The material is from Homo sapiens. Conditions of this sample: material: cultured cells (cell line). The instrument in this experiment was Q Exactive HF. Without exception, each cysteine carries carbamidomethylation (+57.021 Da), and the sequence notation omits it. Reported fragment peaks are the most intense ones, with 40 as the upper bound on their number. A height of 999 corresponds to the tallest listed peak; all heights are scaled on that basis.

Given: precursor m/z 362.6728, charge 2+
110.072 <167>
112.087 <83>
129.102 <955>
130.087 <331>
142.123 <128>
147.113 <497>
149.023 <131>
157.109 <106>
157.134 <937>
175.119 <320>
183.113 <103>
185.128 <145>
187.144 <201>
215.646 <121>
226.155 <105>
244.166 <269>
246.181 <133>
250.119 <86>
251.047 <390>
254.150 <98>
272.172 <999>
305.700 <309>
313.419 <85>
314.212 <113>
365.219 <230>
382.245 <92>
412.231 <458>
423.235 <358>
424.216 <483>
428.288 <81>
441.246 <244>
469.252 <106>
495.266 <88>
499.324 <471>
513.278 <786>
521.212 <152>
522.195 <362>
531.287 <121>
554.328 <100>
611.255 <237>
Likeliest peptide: KGGGT(+79.97)PK (95%)
Error: -0.8 ppm | Matched intensity: 26% | Bonds covered: 2 of 6 | Measured neutral mass: 723.331 Da | Order not fixed by the main ion series: K1-T5
Fragment ions: y1 = 147.113, y2 = 244.166, y1-H2O = 129.102, y1-NH3 = 130.087, y2-H2O = 226.155, y5-H3PO4 = 441.246, y5-H2O = 521.212, y5-NH3 = 522.195